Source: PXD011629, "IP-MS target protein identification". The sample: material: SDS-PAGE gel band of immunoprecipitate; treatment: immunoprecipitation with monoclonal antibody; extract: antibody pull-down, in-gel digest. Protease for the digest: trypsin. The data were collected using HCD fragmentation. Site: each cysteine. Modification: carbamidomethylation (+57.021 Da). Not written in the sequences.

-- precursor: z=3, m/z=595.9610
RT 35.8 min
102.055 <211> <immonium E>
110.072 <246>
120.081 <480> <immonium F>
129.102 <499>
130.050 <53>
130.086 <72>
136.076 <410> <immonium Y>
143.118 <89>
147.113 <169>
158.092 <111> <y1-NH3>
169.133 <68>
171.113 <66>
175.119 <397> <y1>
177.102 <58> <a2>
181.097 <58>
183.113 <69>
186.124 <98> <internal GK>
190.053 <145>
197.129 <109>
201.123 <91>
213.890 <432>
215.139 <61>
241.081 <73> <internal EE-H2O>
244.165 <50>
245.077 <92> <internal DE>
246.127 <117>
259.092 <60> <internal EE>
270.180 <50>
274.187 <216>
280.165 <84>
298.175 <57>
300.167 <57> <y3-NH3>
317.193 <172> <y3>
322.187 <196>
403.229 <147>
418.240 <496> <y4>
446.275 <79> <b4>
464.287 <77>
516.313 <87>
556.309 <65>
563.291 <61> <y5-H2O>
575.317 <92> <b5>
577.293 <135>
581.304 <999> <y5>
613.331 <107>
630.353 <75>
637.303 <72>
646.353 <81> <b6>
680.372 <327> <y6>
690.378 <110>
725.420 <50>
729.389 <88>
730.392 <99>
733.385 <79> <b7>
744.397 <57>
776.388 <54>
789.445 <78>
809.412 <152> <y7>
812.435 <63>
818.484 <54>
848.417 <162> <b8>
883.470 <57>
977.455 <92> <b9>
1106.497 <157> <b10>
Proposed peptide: FGKLEASDEEVYTAAR, probability 0.99
Calculated monoisotopic mass: 1784.8581 Da
Mass error: +1.7 ppm
Explained intensity: 53%
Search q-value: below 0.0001
Protein match: Mitochondrial potassium channel ATP-binding subunit (ABCB8, Q9NUT2)
Residues: 571-586
Protein's organism: Homo sapiens
Observed mass: 1784.861 Da
Order not shown by the fragments: F1-L4